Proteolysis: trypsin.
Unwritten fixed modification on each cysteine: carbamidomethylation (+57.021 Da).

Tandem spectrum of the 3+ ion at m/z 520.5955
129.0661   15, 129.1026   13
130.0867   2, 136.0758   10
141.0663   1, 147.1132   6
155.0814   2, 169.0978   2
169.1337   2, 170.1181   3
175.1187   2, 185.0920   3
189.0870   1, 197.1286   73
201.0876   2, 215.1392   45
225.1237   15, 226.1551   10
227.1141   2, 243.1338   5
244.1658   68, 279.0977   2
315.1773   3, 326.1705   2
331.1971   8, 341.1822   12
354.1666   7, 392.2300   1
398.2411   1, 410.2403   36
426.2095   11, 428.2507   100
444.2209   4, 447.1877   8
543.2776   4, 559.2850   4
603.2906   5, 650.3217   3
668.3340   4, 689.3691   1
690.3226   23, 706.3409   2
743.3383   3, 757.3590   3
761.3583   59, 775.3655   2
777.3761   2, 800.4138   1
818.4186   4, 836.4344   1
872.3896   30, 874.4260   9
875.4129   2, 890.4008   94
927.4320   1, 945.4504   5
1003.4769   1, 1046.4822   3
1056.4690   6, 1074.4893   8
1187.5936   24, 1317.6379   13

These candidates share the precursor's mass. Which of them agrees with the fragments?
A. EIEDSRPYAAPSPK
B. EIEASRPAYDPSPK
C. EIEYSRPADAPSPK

Candidate B.

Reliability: secure
Labelled peaks: 129.10 = y1-H2O, 130.09 = y1-NH3, 136.08 = immonium Y, 147.11 = y1, 169.10 = int(PA), 185.09 = int(PS), 201.09 = int(EA), 215.14 = a2, 225.12 = b2-H2O, 226.16 = y2-H2O, 243.13 = b2, 244.17 = y2, 279.10 = int(YD), 315.18 = int(ASR), 331.20 = y3, 354.17 = b3-H2O, 410.24 = y4-H2O, 428.25 = y4, 444.22 = int(EASR), 447.19 = int(PAYD), 543.28 = y5, 559.29 = y10^2, 650.32 = y12-H2O^2, 668.33 = b6-H2O, 706.34 = y6, 777.38 = y7, 874.43 = y8, 1317.64 = y12